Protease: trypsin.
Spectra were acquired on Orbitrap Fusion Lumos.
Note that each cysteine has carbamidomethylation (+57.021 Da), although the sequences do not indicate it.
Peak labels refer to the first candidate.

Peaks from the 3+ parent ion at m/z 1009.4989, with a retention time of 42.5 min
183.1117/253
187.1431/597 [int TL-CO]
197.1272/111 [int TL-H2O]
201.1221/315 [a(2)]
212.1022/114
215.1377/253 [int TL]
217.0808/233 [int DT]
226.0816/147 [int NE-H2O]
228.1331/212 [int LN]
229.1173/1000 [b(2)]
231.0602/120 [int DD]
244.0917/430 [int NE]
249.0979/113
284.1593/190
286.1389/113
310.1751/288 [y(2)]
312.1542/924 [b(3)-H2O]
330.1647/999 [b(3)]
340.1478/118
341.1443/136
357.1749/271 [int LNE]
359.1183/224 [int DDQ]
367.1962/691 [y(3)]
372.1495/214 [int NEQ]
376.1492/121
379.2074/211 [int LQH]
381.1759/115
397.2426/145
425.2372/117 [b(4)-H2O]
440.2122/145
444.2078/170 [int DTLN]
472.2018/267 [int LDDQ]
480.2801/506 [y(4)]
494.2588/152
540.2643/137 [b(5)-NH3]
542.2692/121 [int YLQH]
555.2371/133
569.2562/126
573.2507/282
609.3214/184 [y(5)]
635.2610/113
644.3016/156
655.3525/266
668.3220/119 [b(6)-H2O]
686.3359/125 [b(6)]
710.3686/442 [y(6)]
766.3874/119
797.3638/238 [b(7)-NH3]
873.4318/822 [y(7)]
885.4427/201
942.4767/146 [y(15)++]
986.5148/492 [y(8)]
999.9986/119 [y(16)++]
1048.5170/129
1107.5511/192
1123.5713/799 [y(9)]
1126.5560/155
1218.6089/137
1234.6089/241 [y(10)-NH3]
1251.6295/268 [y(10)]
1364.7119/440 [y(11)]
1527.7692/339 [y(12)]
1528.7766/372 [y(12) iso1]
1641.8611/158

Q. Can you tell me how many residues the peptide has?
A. 25 residues.

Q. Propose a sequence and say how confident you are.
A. IDTLNEQTLDDQLYLQHIYTEIGYK - 99%

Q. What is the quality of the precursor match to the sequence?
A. From the calculated m/z, 1009.5046, an error of -5.7 ppm follows.

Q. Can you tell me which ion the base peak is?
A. m/z 229.1173 is assigned as b(2), that is, the first 2 residues (ID), charge 1+.

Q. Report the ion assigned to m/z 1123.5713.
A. Ion: y(9). m/z: 1123.5713. Corresponds to the last 9 residues (HIYTEIGYK), charge 1+.

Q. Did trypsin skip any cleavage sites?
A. No missed sites.